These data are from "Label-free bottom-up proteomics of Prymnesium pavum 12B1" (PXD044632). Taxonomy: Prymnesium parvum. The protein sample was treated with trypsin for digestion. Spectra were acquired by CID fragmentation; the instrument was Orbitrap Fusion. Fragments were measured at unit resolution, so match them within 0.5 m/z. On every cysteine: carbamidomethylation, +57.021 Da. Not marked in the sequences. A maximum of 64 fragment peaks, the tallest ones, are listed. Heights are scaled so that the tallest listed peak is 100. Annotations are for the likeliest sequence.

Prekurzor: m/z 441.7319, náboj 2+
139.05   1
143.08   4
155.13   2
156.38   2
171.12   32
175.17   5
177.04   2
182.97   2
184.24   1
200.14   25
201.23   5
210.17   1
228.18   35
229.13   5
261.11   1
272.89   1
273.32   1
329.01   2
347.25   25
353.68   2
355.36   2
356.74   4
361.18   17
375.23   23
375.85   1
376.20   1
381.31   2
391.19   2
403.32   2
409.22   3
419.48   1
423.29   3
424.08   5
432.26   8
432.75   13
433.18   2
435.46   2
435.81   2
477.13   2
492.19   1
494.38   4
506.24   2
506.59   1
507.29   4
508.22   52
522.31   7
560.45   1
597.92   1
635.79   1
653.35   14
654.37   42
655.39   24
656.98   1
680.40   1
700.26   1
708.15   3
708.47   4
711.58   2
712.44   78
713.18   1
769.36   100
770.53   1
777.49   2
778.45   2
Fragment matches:
- 175.17: y(1)
- 361.18: y(2)
- 508.22: y(3)
- 655.39: y(4)
- 712.44: y(5)
- 356.74: y(5)++
- 769.36: y(6)
- 171.12: b(2)
- 228.18: b(3)
- 375.23: b(4)
- 522.31: b(5)
- 708.47: b(6)
- 143.08: a(2)
- 200.14: a(3)
- 347.25: a(4)
- 494.38: a(5)
- 432.75: parent-H2O++
- 770.53: y(6) 13C
Top hit: IGGFFWR
Reliability: 99%
Competing matches: none
Calculated mass: 881.4548 Da; Mass error: -6.3 ppm; Explained intensity: 75%; Protein match: Calcineurin-like phosphoesterase domain-containing protein (AB1Y20_015068, A0AB34JXC5); Taxon: Prymnesium parvum; Order not fixed by the main ion series: none